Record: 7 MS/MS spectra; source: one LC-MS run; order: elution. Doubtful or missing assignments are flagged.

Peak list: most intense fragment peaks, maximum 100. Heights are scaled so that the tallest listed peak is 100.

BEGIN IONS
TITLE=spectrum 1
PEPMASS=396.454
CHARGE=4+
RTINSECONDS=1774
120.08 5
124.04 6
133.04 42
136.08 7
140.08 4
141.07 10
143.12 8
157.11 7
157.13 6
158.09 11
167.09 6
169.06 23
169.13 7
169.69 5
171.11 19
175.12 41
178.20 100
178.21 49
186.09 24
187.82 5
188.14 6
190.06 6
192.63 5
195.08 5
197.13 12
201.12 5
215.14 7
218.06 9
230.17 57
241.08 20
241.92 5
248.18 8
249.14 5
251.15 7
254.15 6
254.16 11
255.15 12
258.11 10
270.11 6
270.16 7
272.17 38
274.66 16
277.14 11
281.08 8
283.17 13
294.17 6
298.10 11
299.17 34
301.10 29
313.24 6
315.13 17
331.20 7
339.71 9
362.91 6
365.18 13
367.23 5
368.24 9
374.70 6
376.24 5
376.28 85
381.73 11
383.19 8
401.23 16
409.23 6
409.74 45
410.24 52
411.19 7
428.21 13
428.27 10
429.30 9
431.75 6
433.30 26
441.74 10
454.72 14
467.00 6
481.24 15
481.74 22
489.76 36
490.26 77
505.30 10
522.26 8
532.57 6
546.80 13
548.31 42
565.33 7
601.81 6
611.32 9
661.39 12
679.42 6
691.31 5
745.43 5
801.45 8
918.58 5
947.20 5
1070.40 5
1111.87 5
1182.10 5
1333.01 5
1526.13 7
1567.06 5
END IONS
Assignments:
409.74 → y_7-CH4SO++
133.04 → imm C(cam)
548.31 → y_4-NH3
175.12 → y_1
272.17 → y_2
299.17 → b_3
171.11 → b_2
315.13 → internal GQE
274.66 → y_4-NH3++
428.21 → b_4
283.17 → y_4++
661.39 → y_5-NH3
255.15 → y_2-NH3
158.09 → y_1-NH3
254.16 → y_2-H2O
441.74 → y_7++
428.27 → y_3
339.71 → y_5++
143.12 → a_2
565.33 → y_4
411.19 → b_4-NH3
331.20 → y_5-NH3++
157.11 → y_1-H2O
Shortlist:
  LGQELC[Carbamidomethyl]GM[Oxidation]LHRPR (very high, 99%)
Modified residues: carbamidomethylation on C6 and oxidation on M8
Molecular formula: C65H111N23O19S2
Bonds covered: 9 of 12
From protein: Protein flightless-1 homolog (Flii, Q9JJ28)
Measured neutral mass: 1581.787 Da
Order not fixed by the main ion series: L1-G2, L5-C6, G7-M8

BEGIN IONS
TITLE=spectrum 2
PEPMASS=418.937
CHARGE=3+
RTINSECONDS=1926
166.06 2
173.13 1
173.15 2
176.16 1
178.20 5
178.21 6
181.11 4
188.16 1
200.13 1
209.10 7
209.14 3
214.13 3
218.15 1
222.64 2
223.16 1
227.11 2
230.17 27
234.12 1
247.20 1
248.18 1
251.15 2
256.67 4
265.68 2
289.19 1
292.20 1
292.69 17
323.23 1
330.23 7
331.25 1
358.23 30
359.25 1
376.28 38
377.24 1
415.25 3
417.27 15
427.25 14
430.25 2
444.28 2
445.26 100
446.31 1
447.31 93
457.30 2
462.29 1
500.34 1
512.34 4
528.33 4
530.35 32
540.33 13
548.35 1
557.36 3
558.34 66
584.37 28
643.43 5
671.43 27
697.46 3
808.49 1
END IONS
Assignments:
445.26 → b_2
447.31 → y_2
558.34 → b_3
376.28 → y_1
530.35 → a_3
358.23 → b_1
584.37 → y_3
230.17 → whole tag
671.43 → b_4
292.69 → y_3++
417.27 → a_2
427.25 → b_2-H2O
540.33 → b_3-H2O
330.23 → a_1
209.10 → internal HA
643.43 → a_4
181.11 → internal HA-CO
697.46 → y_4
251.15 → internal IH
359.25 → y_1-NH3
223.16 → internal IH-CO
808.49 → b_5
Shortlist:
  [TMT6plex]-QSIIHAK[TMT6plex] (very high, 99%)
Modified residues: a TMT 6/10/11-plex tag on the N-terminus and a TMT 6/10/11-plex tag on K7
Molecular formula: C51[13C]8H101N13[15N]2O14
Bonds covered: 6 of 6
From protein: Mitogen-activated protein kinase 14 (Mapk14, P47811)
Measured neutral mass: 1253.789 Da
Order not fixed by the main ion series: none

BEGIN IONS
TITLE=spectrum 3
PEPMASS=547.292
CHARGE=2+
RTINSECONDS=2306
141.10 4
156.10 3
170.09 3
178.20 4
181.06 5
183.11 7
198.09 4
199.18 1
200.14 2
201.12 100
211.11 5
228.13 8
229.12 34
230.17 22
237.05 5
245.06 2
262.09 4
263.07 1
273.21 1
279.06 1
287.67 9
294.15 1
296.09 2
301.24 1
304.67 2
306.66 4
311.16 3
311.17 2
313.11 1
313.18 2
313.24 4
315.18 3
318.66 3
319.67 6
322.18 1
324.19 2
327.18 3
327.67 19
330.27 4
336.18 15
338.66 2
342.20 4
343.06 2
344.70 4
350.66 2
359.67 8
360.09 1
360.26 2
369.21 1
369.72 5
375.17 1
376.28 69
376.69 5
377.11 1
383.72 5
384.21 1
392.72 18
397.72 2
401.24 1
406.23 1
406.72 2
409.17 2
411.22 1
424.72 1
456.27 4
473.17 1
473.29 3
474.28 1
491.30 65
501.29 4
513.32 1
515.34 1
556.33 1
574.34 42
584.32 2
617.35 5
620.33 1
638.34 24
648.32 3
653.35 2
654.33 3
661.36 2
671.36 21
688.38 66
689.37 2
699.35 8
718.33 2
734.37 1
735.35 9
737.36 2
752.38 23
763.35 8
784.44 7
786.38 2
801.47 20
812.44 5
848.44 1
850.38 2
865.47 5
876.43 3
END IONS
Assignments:
201.12 → a_2
376.28 → y_1
688.38 → y_4-CH4SO
491.30 → y_2
574.34 → y_3-CH4SO
229.12 → b_2
638.34 → y_3
752.38 → y_4
230.17 → whole tag
801.47 → y_5-CH4SO
735.35 → y_4-NH3
228.13 → internal LN
376.69 → y_4++
865.47 → y_5
211.11 → b_2-H2O
262.09 → internal NM[Oxidation]
344.70 → y_4-CH4SO++
342.20 → b_3
473.29 → y_2-H2O
324.19 → b_3-H2O
200.14 → internal LN-CO
263.07 → internal M[Oxidation]D
377.11 → internal NM[Oxidation]D
848.44 → y_5-NH3
620.33 → y_3-H2O
734.37 → y_4-H2O
474.28 → y_2-NH3
375.17 → internal LNM[Oxidation]
424.72 → y_5-NH3++
Shortlist:
  DILNM[Oxidation]DK[TMT6plex] (very high, 99%)
Modified residues: oxidation on M5 and a TMT 6/10/11-plex tag on K7
Molecular formula: C43[13C]4H81N10[15N]O16S
Bonds covered: 5 of 6
From protein: Carbamoyl-phosphate synthase [ammonia], mitochondrial (Cps1, Q8C196)
Measured neutral mass: 1092.569 Da
Order not fixed by the main ion series: D1-I2

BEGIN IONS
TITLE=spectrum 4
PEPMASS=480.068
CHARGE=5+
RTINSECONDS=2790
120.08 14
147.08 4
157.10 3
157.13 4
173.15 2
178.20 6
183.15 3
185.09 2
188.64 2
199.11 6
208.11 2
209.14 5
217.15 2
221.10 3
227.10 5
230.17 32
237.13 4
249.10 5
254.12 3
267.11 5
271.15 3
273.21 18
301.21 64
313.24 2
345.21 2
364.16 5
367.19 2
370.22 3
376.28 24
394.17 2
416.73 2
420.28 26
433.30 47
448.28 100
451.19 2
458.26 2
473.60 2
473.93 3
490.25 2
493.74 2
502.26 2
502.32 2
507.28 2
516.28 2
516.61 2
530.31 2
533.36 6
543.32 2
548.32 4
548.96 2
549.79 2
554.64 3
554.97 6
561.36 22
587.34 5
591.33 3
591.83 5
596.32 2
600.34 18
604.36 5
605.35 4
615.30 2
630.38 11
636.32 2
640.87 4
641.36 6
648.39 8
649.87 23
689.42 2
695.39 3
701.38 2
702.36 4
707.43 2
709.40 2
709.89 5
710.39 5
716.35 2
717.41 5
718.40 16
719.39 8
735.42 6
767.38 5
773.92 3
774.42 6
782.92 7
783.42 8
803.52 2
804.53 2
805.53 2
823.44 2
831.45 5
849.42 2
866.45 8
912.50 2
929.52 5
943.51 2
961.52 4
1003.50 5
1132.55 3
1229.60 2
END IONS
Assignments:
448.28 → b_2
301.21 → b_1
433.30 → y_2
230.17 → whole tag
420.28 → a_2
376.28 → y_1
649.87 → y_10++
561.36 → b_3
273.21 → a_1
600.34 → y_9++
718.40 → y_11++
120.08 → imm F
630.38 → b_4-H2O
648.39 → b_4
783.42 → b_12++ M+1
866.45 → y_14-NH3++
719.39 → y_5
782.92 → b_12++
199.11 → internal PE-CO
533.36 → a_3
774.42 → b_12-NH3++
641.36 → y_10-NH3++
735.42 → b_5
554.97 → y_13+++ M+1
591.83 → y_9-NH3++
587.34 → y_4-H2O
710.39 → y_11-NH3++ M+1
929.52 → y_7
249.10 → internal EH-H2O
209.14 → internal HV-CO
227.10 → internal PE
709.89 → y_11-NH3++
831.45 → y_13++
267.11 → internal EH
364.16 → internal PEH
717.41 → b_5-H2O
605.35 → y_4
237.13 → internal HV
548.32 → y_3
961.52 → b_7
702.36 → y_5-NH3
554.64 → y_13+++
370.22 → internal VNR
157.10 → internal SP-CO
773.92 → b_12-H2O++
271.15 → internal NR
912.50 → y_7-NH3
707.43 → a_5
530.31 → y_3-H2O
943.51 → b_7-H2O
188.64 → y_1++
185.09 → internal SP
217.15 → y_2++
507.28 → internal HVNR
451.19 → internal SPEH
549.79 → b_8++
543.32 → y_8++
Shortlist:
  [TMT6plex]-AFLSSPEHVNRPINGN[Deamidated]GK[TMT6plex] (high, 95%)
Modified residues: a TMT 6/10/11-plex tag on the N-terminus, deamidation on N16 and a TMT 6/10/11-plex tag on K18
Molecular formula: C100[13C]8H172N28[15N]2O31
Bonds covered: 16 of 17
Measured neutral mass: 2395.304 Da
Order not fixed by the main ion series: P6-E7

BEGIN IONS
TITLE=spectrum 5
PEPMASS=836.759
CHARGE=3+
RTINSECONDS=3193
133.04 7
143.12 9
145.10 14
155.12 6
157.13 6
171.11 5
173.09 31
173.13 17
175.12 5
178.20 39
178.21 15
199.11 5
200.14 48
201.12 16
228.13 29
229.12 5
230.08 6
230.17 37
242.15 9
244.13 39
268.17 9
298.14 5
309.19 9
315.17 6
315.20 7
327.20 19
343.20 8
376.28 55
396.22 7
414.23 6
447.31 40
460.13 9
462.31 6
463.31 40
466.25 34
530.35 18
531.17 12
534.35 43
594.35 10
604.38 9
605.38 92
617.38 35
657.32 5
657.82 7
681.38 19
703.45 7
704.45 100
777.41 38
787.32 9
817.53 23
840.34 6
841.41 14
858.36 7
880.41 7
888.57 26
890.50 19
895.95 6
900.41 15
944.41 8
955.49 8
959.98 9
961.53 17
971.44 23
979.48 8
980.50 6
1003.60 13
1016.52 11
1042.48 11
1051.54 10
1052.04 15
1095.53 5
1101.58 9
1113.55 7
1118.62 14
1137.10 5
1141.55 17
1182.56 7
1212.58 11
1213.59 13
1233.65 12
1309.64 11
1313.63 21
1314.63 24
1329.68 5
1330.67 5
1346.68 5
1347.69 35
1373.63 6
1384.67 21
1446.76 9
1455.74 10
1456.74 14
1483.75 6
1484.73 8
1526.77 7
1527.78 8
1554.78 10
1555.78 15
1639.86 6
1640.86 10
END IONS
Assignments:
376.28 → y_1
447.31 → y_2
244.13 → b_3
777.41 → y_5-CH4SO
230.17 → whole tag
617.38 → y_4-CH4SO
173.09 → b_2
1314.63 → b_12 M+1
1384.67 → b_13
1313.63 → b_12
681.38 → y_4
890.50 → y_6-CH4SO
530.35 → y_3-CH4SO
961.53 → y_7-CH4SO
1555.78 → b_15 M+1
1456.74 → a_14 M+1
145.10 → a_2
841.41 → y_5
594.35 → y_3
1455.74 → a_14
1554.78 → b_15
343.20 → b_4
1527.78 → a_15 M+1
396.22 → b_5-H2O
1526.77 → a_15
315.20 → a_4
133.04 → imm C(cam)
657.82 → b_12++ M+1
414.23 → b_5
1483.75 → b_14
657.32 → b_12++
Shortlist:
  TAAVALQEEREDAVALC[Carbamidomethyl]SM[Oxidation]AK[TMT6plex] (very high, 99%)
Modified residues: carbamidomethylation on C17, oxidation on M19 and a TMT 6/10/11-plex tag on K21
Molecular formula: C101[13C]4H179N28[15N]O37S2
Bonds covered: 13 of 20
From protein: Isobutyryl-CoA dehydrogenase, mitochondrial (Acad8, Q9D7B6)
Measured neutral mass: 2507.255 Da
Order not fixed by the main ion series: T1-A2, L6-D12

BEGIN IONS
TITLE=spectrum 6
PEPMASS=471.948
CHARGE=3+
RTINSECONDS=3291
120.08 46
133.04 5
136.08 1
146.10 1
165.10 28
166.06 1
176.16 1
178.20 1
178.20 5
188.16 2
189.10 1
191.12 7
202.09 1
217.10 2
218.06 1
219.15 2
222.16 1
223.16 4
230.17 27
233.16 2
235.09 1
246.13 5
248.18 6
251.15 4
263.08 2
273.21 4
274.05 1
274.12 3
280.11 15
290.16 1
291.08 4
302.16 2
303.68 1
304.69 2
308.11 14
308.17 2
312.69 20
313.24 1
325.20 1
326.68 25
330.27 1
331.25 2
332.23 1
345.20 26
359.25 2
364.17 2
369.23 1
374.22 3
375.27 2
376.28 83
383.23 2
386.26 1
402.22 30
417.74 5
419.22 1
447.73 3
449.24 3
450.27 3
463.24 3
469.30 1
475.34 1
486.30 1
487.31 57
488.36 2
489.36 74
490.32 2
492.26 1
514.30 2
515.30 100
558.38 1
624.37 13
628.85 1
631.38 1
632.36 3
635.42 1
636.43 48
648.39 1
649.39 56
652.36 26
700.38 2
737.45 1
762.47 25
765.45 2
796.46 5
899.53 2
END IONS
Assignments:
515.30 → b_3
376.28 → y_1
489.36 → y_2
487.31 → a_3
649.39 → y_3
402.22 → b_2
230.17 → whole tag
652.36 → b_4
345.20 → b_1
326.68 → b_4++
762.47 → y_4
624.37 → a_4
246.13 → internal LC[Carbamidomethyl]-CO
133.04 → imm C(cam)
223.16 → internal IH-CO
251.15 → internal IH
450.27 → y_5++
463.24 → b_6++
274.12 → internal LC[Carbamidomethyl]
632.36 → y_3-NH3
374.22 → a_2
383.23 → b_5++
308.17 → internal GIH
765.45 → b_5
359.25 → y_1-NH3
899.53 → y_5
631.38 → y_3-H2O
325.20 → y_3++
737.45 → a_5
Shortlist:
  [TMT6plex]-N[Deamidated]GIHLC[Carbamidomethyl]LK[TMT6plex] (very high, 99%)
Modified residues: a TMT 6/10/11-plex tag on the N-terminus, deamidation on N1, carbamidomethylation on C6 and a TMT 6/10/11-plex tag on K8
Molecular formula: C57[13C]8H110N14[15N]2O16S
Bonds covered: 7 of 7
From protein: Cytochrome P450 4A14 (Cyp4a14, O35728)
Measured neutral mass: 1412.822 Da
Order not fixed by the main ion series: none

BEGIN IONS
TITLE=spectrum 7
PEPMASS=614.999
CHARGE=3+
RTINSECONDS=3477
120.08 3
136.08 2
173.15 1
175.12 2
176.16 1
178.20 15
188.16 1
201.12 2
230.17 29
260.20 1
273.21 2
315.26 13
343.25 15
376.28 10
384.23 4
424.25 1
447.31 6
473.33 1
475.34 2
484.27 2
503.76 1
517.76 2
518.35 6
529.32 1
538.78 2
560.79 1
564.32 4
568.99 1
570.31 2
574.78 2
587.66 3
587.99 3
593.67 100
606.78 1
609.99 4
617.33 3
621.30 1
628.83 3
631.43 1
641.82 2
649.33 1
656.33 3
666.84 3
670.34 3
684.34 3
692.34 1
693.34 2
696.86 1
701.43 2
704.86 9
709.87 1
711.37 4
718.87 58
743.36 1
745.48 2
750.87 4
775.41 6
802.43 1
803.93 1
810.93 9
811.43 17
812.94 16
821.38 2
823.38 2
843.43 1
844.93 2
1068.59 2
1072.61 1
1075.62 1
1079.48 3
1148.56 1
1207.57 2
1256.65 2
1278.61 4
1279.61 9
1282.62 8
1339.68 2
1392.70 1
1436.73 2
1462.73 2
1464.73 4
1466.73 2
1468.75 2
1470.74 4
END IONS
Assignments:
593.67 → precursor-CH4SO+++
718.87 → y_12-CH4SO++
230.17 → whole tag
343.25 → b_1
315.26 → a_1
376.28 → y_1
518.35 → y_3
447.31 → y_2
750.87 → y_12++
628.83 → y_10++
745.48 → y_5
1256.65 → y_10
484.27 → y_7++
693.34 → y_11-H2O++
1339.68 → y_11-CH4SO
1436.73 → y_12-CH4SO
1068.59 → y_8
631.43 → y_4
1148.56 → b_9-CH4SO
Shortlist:
  [TMT6plex]-LPM[Oxidation]GMTAENLAAK[TMT6plex] + a sodium ion in place of a proton (+21.982 Da) (site open) (moderate, 80%)
  [TMT6plex]-LPMGM[Oxidation]TAENLAAK[TMT6plex] plus a sodium ion in place of a proton (+21.982 Da), site not determined (very low, 5%)
From protein: 3-ketoacyl-CoA thiolase, mitochondrial (Acaa2, Q8BWT1)
Measured neutral mass: 1841.975 Da

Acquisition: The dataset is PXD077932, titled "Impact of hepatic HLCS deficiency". The biological material was derived from Mus musculus. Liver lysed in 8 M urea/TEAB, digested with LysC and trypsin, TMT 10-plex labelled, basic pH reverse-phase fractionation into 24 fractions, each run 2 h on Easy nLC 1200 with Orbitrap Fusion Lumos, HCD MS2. Proteins were digested with trypsin. MS2 spectra: HCD, acquired on Orbitrap Fusion Lumos.